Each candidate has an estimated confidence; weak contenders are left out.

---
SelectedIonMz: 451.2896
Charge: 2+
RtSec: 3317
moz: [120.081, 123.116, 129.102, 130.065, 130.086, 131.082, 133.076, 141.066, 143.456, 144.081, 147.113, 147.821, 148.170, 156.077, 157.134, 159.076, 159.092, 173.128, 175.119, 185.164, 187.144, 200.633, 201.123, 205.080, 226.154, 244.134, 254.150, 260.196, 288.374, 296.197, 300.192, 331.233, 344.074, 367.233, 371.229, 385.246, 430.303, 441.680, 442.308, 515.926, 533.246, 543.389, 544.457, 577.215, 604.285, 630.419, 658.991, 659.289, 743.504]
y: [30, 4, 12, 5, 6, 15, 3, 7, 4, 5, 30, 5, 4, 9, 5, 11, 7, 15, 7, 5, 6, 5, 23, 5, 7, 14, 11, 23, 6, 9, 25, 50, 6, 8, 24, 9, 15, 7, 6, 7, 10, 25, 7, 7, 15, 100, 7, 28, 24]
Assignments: 147.113 is y1, 260.196 is y2, 331.233 is y3, 430.303 is y4, 543.389 is y5, 630.419 is y6, 743.504 is y7, 159.076 is b2, 129.102 is y1-H2O, 130.086 is y1-NH3, 141.066 is b2-H2O, 254.150 is b3-H2O, 131.082 is a2, 173.128 is int(LS-CO), 201.123 is int(LS), 300.192 is int(SLV), 371.229 is int(SLVA)
Call: GTLSLVALK
ID confidence: 99%
Chemical formula: C41H76N10O12
Matched intensity: 61%
Backbone bonds with an ion: 7 of 8
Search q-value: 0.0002
Protein match: ATP-dependent RNA helicase DeaD (deaD, A0A2K8UFI2)
Position in protein: 252-260
Precursor neutral mass: 900.565 Da

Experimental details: This sample is of Candidatus Thiodictyon syntrophicum str. Cad16 origin. Sample conditions: strain: Cad16T; genome: GCA_002813775.1; material: cells from in situ dialysis bag culture; medium: autotrophic Pfennig's medium II; setting: Lake Cadagno chemocline, in situ. The peptides come from proteins digested with trypsin. The instrument was Q Exactive, and the fragmentation method was HCD.